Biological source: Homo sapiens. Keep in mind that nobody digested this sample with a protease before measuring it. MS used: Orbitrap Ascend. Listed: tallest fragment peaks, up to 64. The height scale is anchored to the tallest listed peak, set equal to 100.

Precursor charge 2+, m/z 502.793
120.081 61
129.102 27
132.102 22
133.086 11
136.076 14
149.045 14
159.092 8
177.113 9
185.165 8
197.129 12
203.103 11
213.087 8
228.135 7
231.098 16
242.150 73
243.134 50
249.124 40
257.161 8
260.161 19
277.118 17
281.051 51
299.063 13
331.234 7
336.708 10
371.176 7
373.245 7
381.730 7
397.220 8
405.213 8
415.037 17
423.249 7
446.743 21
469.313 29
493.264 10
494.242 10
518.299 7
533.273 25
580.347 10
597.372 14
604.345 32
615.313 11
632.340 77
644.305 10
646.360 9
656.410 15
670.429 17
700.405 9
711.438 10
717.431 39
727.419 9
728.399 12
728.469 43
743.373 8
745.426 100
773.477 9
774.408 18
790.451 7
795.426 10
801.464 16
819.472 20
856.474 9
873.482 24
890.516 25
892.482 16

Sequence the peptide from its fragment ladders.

Precursor m/z = 502.793, charge = 2+, neutral mass = 1003.571 Da.

Starting from water plus a proton (19.018), the y series reads from the C-terminus:
y1 132.102: +113.084 = L/I
y2 260.161: +128.059 = Q
y3 373.245: +113.084 = L/I
y 728.469: +355.224 = a gap that this step does not resolve
Spacing between the final y ion and MH+: 276.11 = perhaps E + F (order unknown)

b ladder, starting at 1.007 for a proton, read from the N-terminus:
b2 277.118: +276.111 = perhaps E + F (order unknown)
b3 405.213: +128.095 = K
b4 533.273: +128.060 = Q
b5 632.340: +99.067 = V
b6 745.426: +113.086 = L/I
b7 873.482: +128.056 = Q
Gap from the last b ion to MH+ - H2O: 113.09 = L/I

That gives [gap 276.111]KQVLQL; these steps do not settle the rest. Mass does not tell L from I, so L stands for either.

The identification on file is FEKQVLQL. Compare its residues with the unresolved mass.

FE accounts for the 276.111 gap (calc. 276.111).
The peptide's calculated mass is 1003.570 Da.

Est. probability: 0.99
Explained peaks:
- y1, 132.102
- y2, 260.161
- y3, 373.245
- y6, 728.469
- b2, 277.118
- b3, 405.213
- b4, 533.273
- b5, 632.340
- b6, 745.426
- b7, 873.482
- y2-H2O, 242.150
- y2-NH3, 243.134
- y6-NH3, 711.438
- b5-NH3, 615.313
- b6-H2O, 727.419
- b6-NH3, 728.399
- a2, 249.124
- a5, 604.345
- a6, 717.431
- internal QV, 228.135
- internal KQ, 257.161
- internal KQVL, 469.313
- imm F, 120.081